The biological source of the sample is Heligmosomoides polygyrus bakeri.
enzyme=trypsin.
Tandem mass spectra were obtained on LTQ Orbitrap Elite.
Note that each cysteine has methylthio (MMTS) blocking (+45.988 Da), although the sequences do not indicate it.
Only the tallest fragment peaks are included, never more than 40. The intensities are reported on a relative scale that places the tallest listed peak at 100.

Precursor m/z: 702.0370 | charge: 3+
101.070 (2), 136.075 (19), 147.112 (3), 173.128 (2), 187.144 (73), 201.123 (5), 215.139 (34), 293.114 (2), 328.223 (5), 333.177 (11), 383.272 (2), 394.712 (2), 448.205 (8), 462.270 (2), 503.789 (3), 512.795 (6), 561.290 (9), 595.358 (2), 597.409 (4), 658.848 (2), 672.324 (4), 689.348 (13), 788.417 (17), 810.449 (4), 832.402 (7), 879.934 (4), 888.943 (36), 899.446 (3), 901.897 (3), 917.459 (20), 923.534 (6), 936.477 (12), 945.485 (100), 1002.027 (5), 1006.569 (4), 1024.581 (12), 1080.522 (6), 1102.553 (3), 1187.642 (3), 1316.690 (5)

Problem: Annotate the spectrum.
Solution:
ion	m/z
y1	147.112
y3	333.177
y4	448.205
y5	561.290
y6	689.348
y7	788.417
y7++	394.712
y8	917.459
y9	1080.522
y14++	832.402
y15++	888.943
y16++	945.485
y17++	1002.027
b2	215.139
b3	328.223
b5	597.409
b8	923.534
b8++	462.270
b9	1024.581
b9++	512.795
b10	1187.642
b11	1316.690
b11++	658.848
y6-NH3	672.324
y8-H2O	899.446
y15-H2O++	879.934
y16-H2O++	936.477
b9-H2O	1006.569
b9-H2O++	503.789
a2	187.144
internal-YE	293.114
immonium Q	101.070
immonium Y	136.075

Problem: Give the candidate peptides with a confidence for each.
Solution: TLILRPDNTYEVQIDGEK - 99%